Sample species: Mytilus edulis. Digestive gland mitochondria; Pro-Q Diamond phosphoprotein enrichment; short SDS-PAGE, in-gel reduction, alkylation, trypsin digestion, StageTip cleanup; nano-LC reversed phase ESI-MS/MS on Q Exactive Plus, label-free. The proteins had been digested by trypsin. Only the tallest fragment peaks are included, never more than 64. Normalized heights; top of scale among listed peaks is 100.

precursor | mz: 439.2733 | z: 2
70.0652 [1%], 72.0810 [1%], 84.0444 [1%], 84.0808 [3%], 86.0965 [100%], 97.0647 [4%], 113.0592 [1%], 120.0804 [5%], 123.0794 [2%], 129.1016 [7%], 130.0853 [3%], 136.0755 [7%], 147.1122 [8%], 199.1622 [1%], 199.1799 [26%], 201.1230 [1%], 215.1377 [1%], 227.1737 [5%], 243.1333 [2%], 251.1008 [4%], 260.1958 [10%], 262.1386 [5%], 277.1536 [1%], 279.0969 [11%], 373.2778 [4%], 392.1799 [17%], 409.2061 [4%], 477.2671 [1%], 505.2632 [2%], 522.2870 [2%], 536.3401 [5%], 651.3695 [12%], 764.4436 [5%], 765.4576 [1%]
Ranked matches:
1. LLDYIIK	50%
2. LIDYILK	50%
Mass alone cannot separate the I and L versions.
Fragment matches under the best match: 84.08 (Imm-K-NH3), 86.10 (Imm-L/I), 129.10 (y1-H2O), 130.09 (y1-NH3), 136.08 (Imm-Y), 147.11 (y1), 199.18 (a2), 227.17 (b2), 251.10 (int DY-CO), 260.20 (y2), 277.15 (int YI), 279.10 (int DY), 373.28 (y3), 392.18 (int LDY), 477.27 (a4), 505.26 (b4), 536.34 (y4), 651.37 (y5), 764.44 (y6)